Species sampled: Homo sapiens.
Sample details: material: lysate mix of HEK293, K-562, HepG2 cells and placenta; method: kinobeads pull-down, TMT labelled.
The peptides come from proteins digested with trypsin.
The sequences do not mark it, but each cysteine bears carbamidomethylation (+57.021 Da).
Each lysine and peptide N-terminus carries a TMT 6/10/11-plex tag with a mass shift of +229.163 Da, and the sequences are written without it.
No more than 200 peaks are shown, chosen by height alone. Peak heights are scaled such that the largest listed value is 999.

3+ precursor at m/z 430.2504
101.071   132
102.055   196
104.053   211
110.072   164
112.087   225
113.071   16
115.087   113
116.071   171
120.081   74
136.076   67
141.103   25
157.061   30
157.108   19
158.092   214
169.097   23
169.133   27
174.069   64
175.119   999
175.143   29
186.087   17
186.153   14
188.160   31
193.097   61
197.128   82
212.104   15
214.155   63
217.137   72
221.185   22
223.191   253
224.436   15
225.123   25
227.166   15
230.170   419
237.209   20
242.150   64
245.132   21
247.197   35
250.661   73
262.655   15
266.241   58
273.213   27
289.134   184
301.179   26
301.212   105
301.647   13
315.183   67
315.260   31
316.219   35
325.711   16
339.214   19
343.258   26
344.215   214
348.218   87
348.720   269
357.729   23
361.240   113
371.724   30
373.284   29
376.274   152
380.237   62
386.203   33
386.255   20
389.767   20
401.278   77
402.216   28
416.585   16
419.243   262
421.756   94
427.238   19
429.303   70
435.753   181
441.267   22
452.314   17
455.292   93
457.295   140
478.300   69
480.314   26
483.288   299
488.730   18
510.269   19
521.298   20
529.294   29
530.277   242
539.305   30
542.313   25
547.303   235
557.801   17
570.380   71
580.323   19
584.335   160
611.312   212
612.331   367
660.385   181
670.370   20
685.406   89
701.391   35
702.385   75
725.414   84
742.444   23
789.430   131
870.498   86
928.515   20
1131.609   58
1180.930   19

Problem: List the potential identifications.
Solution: NRELQIMR [98%]

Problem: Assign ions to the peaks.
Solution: 101.07 imm Q; 102.06 imm E; 104.05 imm M; 112.09 imm R-NH3; 157.11 y1-H2O; 158.09 y1-NH3; 175.12 y1; 217.14 int IM-CO; 230.17 intact tag; 242.15 b2-NH3^2; 245.13 int IM; 250.66 b2^2; 289.13 y2-NH3; 315.18 b3^2; 316.22 a1; 344.22 b1; 371.72 b4^2; 402.22 y3-NH3; 419.24 y3; 427.24 b5-NH3^2; 435.75 b5^2; 483.29 b2-NH3; 529.29 y4-H2O; 530.28 y4-NH3; 547.30 y4; 612.33 b3-NH3; 660.39 y5; 725.41 b4-NH3; 742.44 b4; 789.43 y6; 870.50 b5

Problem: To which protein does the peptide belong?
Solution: Glycogen synthase kinase-3 beta (GSK3B, P49841), residues 95 to 102; number of other genes with the same peptide: 1.

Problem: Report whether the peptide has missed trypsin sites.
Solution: The chain stayed uncut after R2, which makes 1.